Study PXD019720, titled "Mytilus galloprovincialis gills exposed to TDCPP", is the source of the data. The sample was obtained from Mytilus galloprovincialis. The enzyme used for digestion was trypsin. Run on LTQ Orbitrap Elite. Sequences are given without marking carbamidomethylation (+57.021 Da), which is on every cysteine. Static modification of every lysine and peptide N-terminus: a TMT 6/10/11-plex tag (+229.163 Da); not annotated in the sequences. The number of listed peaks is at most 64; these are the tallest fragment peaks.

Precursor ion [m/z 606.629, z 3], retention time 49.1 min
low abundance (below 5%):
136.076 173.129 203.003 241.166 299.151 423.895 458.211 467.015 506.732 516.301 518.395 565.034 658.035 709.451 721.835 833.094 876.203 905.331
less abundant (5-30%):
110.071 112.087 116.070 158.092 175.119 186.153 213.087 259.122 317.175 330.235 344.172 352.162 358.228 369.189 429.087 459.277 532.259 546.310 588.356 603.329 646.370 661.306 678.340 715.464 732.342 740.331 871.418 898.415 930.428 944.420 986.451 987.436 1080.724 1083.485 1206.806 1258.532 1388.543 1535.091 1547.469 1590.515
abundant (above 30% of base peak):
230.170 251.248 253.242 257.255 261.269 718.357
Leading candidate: QTSGDPDRAEGNWR (0.99)
Mods: only the fixed ones | Elemental formula: C72[13C]4H117N24[15N]O27 | Bonds covered: 10 of 13 | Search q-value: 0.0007 | Taxon: Mytilus galloprovincialis | Order not fixed by the main ion series: P6-D7, G11-W13
Fragment assignments: 175.119: y1 | 532.259: y4 | 661.306: y5 | 732.342: y6 | 358.228: b1 | 459.277: b2 | 546.310: b3 | 603.329: b4 | 718.357: b5 | 930.428: b7 | 158.092: y1-NH3 | 344.172: y2-NH3 | 458.211: y3-NH3 | 871.418: y7-NH3 | 986.451: y8-NH3 | 330.235: a1 | 369.189: int PDR | 112.087: imm(R-NH3) | 230.170: intact tag